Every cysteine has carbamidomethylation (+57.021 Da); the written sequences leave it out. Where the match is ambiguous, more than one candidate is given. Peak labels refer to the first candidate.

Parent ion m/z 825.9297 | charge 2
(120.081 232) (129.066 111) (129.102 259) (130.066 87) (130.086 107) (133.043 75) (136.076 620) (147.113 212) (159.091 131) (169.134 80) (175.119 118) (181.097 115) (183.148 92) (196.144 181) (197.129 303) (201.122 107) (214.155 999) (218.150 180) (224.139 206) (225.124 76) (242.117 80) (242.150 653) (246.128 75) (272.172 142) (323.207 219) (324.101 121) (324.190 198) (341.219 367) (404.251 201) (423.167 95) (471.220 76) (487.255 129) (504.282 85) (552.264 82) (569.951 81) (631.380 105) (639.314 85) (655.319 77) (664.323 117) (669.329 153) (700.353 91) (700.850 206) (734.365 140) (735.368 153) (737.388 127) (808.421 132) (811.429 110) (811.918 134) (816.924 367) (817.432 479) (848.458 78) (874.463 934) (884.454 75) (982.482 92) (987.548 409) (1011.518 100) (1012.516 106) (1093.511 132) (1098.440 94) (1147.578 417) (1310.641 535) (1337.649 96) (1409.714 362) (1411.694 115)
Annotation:
147.113: y1
218.150: y2
404.251: y4
631.380: y6
874.463: y9
987.548: y10
1147.578: y11
1310.641: y12
1409.714: y13
242.150: b2
341.219: b3
504.282: b4
129.102: y1-H2O
130.086: y1-NH3
201.122: y2-NH3
224.139: b2-H2O
225.124: b2-NH3
323.207: b3-H2O
324.190: b3-NH3
487.255: b4-NH3
214.155: a2
816.924: precursor-H2O 2+
324.101: int. YC
423.167: int. VYC
133.043: C(cam) immonium
136.076: Y immonium
817.432: precursor-H2O 2+ isotope
Peptide candidates:
1. QIVYCIGGENLSVAK 99%
Formula: C72H119N19O23S | Precursor error: +0.1 ppm | Intensity explained: 66% | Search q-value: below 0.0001 | Protein: 26S proteasome non-ATPase regulatory subunit 5 (Psmd5, Q8BJY1) | Neutral mass: 1649.845 Da | Order not fixed by the main ion series: Q1-I2, G7-E9, N10-L11, S12-V13

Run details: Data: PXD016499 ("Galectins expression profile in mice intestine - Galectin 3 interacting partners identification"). Species of origin: Mus musculus. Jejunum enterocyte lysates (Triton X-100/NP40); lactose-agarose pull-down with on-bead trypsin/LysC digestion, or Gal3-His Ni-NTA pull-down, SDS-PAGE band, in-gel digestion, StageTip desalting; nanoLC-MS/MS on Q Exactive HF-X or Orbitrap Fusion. The sample: strain: C57BL/6; material: jejunum enterocytes. Proteins were proteolysed with trypsin. The technique used to fragment the peptides was HCD.